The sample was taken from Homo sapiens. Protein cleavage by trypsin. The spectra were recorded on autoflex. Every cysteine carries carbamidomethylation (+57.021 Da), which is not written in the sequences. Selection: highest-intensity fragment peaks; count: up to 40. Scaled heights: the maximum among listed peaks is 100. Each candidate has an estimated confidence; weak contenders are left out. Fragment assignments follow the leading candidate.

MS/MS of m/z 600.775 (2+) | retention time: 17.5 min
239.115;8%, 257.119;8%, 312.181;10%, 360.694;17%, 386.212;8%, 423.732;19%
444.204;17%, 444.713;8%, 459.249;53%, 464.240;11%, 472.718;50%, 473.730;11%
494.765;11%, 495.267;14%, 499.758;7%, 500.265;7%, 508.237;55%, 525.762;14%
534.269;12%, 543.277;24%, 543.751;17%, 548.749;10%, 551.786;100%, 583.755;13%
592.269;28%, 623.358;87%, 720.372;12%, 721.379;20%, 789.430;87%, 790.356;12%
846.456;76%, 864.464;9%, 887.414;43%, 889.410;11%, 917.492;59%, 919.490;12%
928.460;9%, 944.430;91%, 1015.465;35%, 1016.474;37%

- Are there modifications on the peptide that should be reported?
  Yes. Modification entry: phosphorylation on S6.

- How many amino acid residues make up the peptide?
  11 residues in total.

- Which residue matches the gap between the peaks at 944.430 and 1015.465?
  That is a gap of 71.035, so it matches alanine (A) (residue mass 71.037).

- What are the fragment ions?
  b3-H2O 239.115; b3 257.119; y5++ 312.181; y8-H3PO4++ 423.732; y7++ 444.204; y9-H3PO4++ 459.249; y8++ 472.718; y10-H3PO4++ 494.765; y10-H3PO4++ isotope 495.267; y9++ 508.237; y10++ 543.751; p-H3PO4++ 551.786; y5 623.358; y7-H3PO4 789.430; y6 790.356; y8-H3PO4 846.456; y7 887.414; y9-H3PO4 917.492; b10-H3PO4 928.460; y8 944.430; y9 1015.465; y9 isotope 1016.474

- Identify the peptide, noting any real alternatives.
    NAAGPS[Phospho]PHTLR: 0.99

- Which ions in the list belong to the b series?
  b3.